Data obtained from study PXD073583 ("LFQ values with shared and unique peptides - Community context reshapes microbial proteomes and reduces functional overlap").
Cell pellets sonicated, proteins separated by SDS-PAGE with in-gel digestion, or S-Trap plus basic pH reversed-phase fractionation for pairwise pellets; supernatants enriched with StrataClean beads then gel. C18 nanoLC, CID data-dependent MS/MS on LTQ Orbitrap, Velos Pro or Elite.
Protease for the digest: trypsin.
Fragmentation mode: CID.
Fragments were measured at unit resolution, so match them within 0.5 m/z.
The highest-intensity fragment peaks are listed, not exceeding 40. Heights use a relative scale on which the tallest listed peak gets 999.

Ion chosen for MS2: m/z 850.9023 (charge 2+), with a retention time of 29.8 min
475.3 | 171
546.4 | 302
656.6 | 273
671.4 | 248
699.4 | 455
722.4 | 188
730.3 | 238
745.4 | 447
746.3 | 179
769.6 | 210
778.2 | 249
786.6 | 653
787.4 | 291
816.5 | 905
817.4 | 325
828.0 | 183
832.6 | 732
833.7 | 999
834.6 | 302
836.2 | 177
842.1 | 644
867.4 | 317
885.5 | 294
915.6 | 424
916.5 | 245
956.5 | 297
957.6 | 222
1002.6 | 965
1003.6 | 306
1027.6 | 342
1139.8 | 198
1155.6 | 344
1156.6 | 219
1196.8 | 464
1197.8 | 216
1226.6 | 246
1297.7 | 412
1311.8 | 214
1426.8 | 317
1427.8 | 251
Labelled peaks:
475.3: y4
546.4: y5
745.4: y7
816.5: y8
915.6: y9
1002.6: y10
1139.8: y11
1196.8: y12
1311.8: y13
656.6: y13 2+
699.4: b7
885.5: b9
956.5: b10
1027.6: b11
1155.6: b12
1226.6: b13
1297.7: b14
1426.8: b15
867.4: b9-H2O
671.4: a7
778.2: b16 2+ or y15-H2O 2+
842.1: parent-H2O 2+
746.3: y7 iso1
817.4: y8 iso1
916.5: y9 iso1
957.6: b10 iso1
1003.6: y10 iso1
1156.6: b12 iso1
1197.8: y12 iso1
1427.8: b15 iso1
Plausible peptides:
1) GANFDGHSVAAQAAEQK, probability 99%
Modified residues: none
Elemental formula: C71H109N23O26
Explained intensity: 73%
Bond coverage: 12 of 16
Protein match: UDP-N-acetylmuramoyl-L-alanyl-D-glutamate--2,6-diaminopimelate ligase (murE, A0A1M6EX49)
Location: 51-67
Organism: Butyrivibrio fibrisolvens
Order not fixed by the main ion series: G1-F4, Q16-K17